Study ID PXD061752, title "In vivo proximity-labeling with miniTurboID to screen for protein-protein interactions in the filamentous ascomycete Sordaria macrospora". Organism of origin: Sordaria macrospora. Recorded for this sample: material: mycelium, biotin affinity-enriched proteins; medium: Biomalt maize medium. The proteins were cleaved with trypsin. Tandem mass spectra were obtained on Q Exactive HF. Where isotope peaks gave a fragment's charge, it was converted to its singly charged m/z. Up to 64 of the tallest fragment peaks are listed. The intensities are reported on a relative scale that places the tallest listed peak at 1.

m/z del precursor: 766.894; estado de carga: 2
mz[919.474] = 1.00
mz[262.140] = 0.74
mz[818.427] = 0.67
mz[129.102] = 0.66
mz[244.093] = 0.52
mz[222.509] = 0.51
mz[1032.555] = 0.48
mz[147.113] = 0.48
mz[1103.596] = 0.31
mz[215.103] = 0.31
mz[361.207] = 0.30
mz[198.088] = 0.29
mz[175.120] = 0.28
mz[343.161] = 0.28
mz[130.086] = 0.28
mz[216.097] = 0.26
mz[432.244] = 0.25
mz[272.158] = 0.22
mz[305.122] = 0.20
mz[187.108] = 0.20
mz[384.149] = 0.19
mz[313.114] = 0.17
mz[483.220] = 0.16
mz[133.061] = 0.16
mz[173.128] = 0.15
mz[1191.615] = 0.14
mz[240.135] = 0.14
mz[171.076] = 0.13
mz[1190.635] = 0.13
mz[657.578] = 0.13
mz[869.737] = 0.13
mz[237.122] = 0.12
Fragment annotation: y1-H2O = 129.102 | y1-NH3 = 130.086 | y1 = 147.113 | a2 = 187.108 | QS-H2O internal = 198.088 | b2 = 215.103 | QS internal = 216.097 | DQ internal = 244.093 | y2 = 262.140 | SAL internal = 272.158 | b3 = 343.161 | y3 = 361.207 | y4 = 432.244 | b5-H2O = 483.220 | y8 = 818.427 | y9 = 919.474 | y10 = 1032.555 | y11 = 1103.596 | y12 = 1190.635
Ranking:
* VDQSALTGESLAVDK	99%
Mods: none; Formula: C64H109N17O26; From protein: Plasma membrane ATPase (SMACR_02399, A0A8S8ZI81); Residues: 227-241; Organism: Sordaria macrospora; Order not fixed by the main ion series: V1-D2, G8-L11